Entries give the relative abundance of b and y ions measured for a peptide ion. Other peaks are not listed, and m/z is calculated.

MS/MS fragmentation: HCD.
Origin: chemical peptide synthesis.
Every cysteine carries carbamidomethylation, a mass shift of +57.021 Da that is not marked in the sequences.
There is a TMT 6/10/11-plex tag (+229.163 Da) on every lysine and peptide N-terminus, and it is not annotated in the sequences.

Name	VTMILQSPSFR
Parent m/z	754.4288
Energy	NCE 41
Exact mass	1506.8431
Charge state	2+
|| peak_mz || abundance || ion ||
|| 175.119 || 0.83 || y1 ||
|| 322.187 || 0.13 || y2 ||
|| 329.239 || 0.58 || b1 ||
|| 430.286 || 0.55 || b2 ||
|| 474.269 || 0.17 || y8^2 ||
|| 506.272 || 0.38 || y4 ||
|| 561.327 || 1.00 || b3 ||
|| 590.313 || 0.05 || y10^2 ||
|| 593.304 || 0.21 || y5 ||
|| 674.411 || 0.97 || b4 ||
|| 721.363 || 0.12 || y6 ||
|| 787.495 || 0.48 || b5 ||
|| 834.447 || 0.25 || y7 ||
|| 915.553 || 0.20 || b6 ||
|| 947.531 || 0.15 || y8 ||
|| 1002.586 || 0.09 || b7 ||
|| 1078.571 || 0.13 || y9 ||
|| 1179.619 || 0.36 || y10 ||
|| 1333.739 || 0.06 || b10 ||

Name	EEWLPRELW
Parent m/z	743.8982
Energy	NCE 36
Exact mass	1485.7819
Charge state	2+
|| peak_mz || abundance || ion ||
|| 205.097 || 0.16 || y1 ||
|| 318.181 || 0.06 || y2 ||
|| 359.213 || 0.27 || b1 ||
|| 488.255 || 0.55 || b2 ||
|| 520.790 || 0.23 || b6^2 ||
|| 585.311 || 0.19 || b7^2 ||
|| 603.325 || 0.03 || y4 ||
|| 641.853 || 0.10 || b8^2 ||
|| 674.335 || 0.76 || b3 ||
|| 700.378 || 0.39 || y5 ||
|| 787.419 || 1.00 || b4 ||
|| 813.462 || 0.20 || y6 ||
|| 884.472 || 0.02 || b5 ||
|| 999.541 || 0.40 || y7 ||
|| 1128.584 || 0.29 || y8 ||

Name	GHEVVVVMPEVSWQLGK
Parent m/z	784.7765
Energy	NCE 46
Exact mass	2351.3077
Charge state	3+
|| peak_mz || abundance || ion ||
|| 212.629 || 0.06 || b2^2 ||
|| 277.150 || 0.61 || b3^2 ||
|| 287.192 || 0.09 || b1 ||
|| 326.684 || 0.98 || b4^2 ||
|| 376.219 || 0.65 || b5^2 ||
|| 376.276 || 0.32 || y1 ||
|| 424.251 || 0.37 || b2 ||
|| 425.753 || 0.16 || b6^2 ||
|| 433.297 || 0.66 || y2 ||
|| 475.287 || 0.03 || b7^2 ||
|| 546.381 || 0.42 || y3 ||
|| 553.293 || 1.00 || b3 ||
|| 652.362 || 0.93 || b4 ||
|| 674.440 || 0.15 || y4 ||
|| 703.389 || 0.01 || b11^2 ||
|| 751.430 || 0.75 || b5 ||
|| 850.498 || 0.44 || b6 ||
|| 860.519 || 0.05 || y5 ||
|| 947.551 || 0.06 || y6 ||
|| 949.567 || 0.17 || b7 ||
|| 1046.620 || 0.02 || y7 ||
|| 1080.607 || 0.04 || b8 ||
|| 1272.715 || 0.02 || y9 ||

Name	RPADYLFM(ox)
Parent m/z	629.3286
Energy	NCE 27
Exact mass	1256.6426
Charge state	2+
|| peak_mz || abundance || ion ||
|| 166.053 || 0.43 || y1 ||
|| 313.122 || 0.53 || y2 ||
|| 335.198 || 0.46 || b4^2 ||
|| 386.271 || 0.12 || b1 ||
|| 416.729 || 0.11 || b5^2 ||
|| 426.206 || 0.05 || y3 ||
|| 473.271 || 0.38 || b6^2 ||
|| 546.806 || 1.00 || b7^2 ||
|| 589.269 || 0.17 || y4 ||
|| 669.388 || 0.38 || b4 ||
|| 832.451 || 0.11 || b5 ||
|| 872.386 || 0.08 || y7 ||
|| 945.536 || 0.31 || b6 ||
|| 1092.604 || 0.23 || b7 ||